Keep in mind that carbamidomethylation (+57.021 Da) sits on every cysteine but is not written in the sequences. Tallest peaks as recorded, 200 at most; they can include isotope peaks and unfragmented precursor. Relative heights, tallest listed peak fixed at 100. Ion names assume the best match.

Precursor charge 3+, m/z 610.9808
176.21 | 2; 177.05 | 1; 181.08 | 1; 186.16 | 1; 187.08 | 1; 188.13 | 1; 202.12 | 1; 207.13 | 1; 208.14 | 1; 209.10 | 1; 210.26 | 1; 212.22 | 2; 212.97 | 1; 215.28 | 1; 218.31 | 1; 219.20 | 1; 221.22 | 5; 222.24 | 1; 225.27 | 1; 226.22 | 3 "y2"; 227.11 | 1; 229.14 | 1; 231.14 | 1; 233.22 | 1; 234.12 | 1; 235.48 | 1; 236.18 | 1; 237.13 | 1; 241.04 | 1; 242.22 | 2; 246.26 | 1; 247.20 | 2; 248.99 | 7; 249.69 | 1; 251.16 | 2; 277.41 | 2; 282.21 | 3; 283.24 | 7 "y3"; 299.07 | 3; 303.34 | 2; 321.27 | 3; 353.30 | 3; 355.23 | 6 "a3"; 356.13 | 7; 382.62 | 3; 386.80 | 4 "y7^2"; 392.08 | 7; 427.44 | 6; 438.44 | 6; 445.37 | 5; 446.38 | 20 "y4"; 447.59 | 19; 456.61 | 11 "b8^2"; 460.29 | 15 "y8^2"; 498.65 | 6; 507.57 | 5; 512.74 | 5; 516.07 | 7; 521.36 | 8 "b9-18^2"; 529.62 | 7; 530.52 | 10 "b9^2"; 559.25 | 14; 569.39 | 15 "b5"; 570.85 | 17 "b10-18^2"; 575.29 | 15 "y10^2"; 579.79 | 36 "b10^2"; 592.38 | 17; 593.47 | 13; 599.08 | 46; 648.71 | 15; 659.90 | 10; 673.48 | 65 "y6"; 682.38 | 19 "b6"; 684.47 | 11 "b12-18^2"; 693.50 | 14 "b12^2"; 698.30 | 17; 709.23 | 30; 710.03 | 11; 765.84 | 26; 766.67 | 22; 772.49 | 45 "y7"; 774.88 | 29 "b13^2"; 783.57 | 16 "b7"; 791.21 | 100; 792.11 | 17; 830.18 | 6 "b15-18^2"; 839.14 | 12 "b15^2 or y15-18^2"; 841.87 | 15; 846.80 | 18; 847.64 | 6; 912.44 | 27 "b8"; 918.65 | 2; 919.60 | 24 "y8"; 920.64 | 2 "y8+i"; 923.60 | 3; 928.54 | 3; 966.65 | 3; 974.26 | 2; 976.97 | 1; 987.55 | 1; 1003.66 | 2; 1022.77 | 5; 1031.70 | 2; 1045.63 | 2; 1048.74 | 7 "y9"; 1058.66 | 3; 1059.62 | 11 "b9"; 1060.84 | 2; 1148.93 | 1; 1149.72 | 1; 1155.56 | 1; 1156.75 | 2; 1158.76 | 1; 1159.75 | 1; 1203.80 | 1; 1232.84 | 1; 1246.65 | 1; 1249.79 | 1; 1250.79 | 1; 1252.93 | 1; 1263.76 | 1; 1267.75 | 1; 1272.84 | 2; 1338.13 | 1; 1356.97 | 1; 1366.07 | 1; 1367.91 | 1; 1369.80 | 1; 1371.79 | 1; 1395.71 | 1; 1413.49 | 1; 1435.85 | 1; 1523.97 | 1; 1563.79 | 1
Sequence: K[Label:13C(6)15N(2)]DMDALTEFVNIYGAK[Label:13C(6)15N(2)] (99%)
Modified residues: a heavy SILAC label on K1 and a heavy SILAC label on K16
Formula: C69[13C]12H127N15[15N]4O26S
Calculated mass: 1829.9204 Da
Explained intensity: 45%
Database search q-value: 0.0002
Source protein: Aspartate--tRNA ligase (aspS, A6QHH2)
Position in protein: 339-354
Organism: Staphylococcus aureus
Observed mass: 1829.921 Da

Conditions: Species of origin: Staphylococcus aureus subsp. aureus str. Newman. The sample was digested using trypsin. The fragment scans are low resolution (about ±0.5 m/z).